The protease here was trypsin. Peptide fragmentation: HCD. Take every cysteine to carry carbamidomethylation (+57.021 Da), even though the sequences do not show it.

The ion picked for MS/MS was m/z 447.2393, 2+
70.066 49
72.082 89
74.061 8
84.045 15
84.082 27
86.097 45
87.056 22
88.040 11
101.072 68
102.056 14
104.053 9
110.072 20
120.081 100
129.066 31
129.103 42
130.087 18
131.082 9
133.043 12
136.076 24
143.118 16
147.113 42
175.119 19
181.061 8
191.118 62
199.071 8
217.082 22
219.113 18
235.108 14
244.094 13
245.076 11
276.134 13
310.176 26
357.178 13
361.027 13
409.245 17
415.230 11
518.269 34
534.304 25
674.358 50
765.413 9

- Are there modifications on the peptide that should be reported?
  None.

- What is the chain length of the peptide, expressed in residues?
  8 residues in total.

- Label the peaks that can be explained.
  147.113 [y1 +K], 310.176 [y2 +Y], 409.245 [y3 +V], 765.413 [y6 +NEI], 129.066 [b2 +GA], 129.103 [y1-H2O], 130.087 [y1-NH3], 101.072 [a2], 357.178 [int. NEI], 72.082 [imm(V)], 84.045 [imm(E-H2O)], 84.082 [imm(K-NH3)], 86.097 [imm(L/I)], 87.056 [imm(N)], 102.056 [imm(E)], 136.076 [imm(Y)]

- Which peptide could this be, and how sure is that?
  #1 GANEIVYK - 98%

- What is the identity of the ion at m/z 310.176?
  m/z 310.176 is y2: the last 2 residues (YK), charge 1+.

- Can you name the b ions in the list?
  b2.

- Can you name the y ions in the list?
  y1, y2, y3 and y6.